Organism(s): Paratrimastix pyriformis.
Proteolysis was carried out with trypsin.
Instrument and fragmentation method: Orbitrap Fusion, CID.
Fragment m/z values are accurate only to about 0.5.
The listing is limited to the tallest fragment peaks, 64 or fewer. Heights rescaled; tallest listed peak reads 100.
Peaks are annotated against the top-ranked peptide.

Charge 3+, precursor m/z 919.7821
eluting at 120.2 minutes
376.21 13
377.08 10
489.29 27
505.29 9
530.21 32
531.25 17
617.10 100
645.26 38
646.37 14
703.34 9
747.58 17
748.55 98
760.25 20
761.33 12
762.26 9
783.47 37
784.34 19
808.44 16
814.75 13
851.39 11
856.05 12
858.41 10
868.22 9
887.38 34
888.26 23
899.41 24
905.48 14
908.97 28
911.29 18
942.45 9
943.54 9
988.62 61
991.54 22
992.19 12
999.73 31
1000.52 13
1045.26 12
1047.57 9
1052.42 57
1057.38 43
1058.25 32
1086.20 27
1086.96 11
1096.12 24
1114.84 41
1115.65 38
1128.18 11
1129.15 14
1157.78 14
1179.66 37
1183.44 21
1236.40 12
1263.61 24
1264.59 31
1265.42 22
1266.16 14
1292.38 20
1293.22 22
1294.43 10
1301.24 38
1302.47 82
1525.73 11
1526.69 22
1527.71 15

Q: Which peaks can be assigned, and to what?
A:
  530.21 y4
  645.26 y5 +D
  760.25 y6 +D
  617.10 y8(2+) +K[TMT6plex]D
  856.05 y12(2+)
  505.29 b2 +[TMT6plex]-FQ
  783.47 b4 +YD
  1047.57 b6 +TY
  1263.61 b8 +TD
  1525.73 b10 +FD
  942.45 b11(2+) +K[TMT6plex]
  999.73 b12(2+) +D
  1057.38 b13(2+) +D
  1114.84 b14(2+) +D
  1292.38 b17(2+) +EIL
  858.41 y7-NH3
  646.37 y5 isotope
  761.33 y6 isotope
  784.34 b4 isotope

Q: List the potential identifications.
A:
* [TMT6plex]-FQYDTYTDFDK[TMT6plex]DDDEILR: 99%